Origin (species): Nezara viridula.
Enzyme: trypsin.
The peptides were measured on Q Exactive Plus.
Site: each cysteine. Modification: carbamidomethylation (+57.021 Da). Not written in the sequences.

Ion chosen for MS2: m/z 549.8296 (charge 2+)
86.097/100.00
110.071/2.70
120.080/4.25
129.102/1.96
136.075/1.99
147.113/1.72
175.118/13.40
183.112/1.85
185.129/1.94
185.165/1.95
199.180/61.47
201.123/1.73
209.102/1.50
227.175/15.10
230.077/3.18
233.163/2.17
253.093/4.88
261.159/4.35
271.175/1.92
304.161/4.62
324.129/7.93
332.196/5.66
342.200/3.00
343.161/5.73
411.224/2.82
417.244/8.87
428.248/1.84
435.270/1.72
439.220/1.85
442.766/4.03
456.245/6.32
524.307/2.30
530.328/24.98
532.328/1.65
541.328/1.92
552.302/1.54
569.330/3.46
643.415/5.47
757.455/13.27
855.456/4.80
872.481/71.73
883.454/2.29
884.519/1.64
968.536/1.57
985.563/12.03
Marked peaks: y1 175.118; y2 304.161; y3 417.244; y4 530.328; y5 643.415; y6 757.455; y7 872.481; y8 985.563; b2 227.175; b3 342.200; b4 456.245; b5 569.330; y7-NH3 855.456; y8-NH3 968.536; b4-NH3 439.220; b5-NH3 552.302; a2 199.180; a4 428.248; DN internal 230.077; IDN internal 343.161; immonium L/I 86.097
Candidate sequences:
1. IIDNILIER	99%
Calculated mass: 1097.6445 Da
Explained intensity: 84%
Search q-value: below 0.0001
Taxon: Nezara viridula
Precursor neutral mass: 1097.645 Da
Order taken from the database: none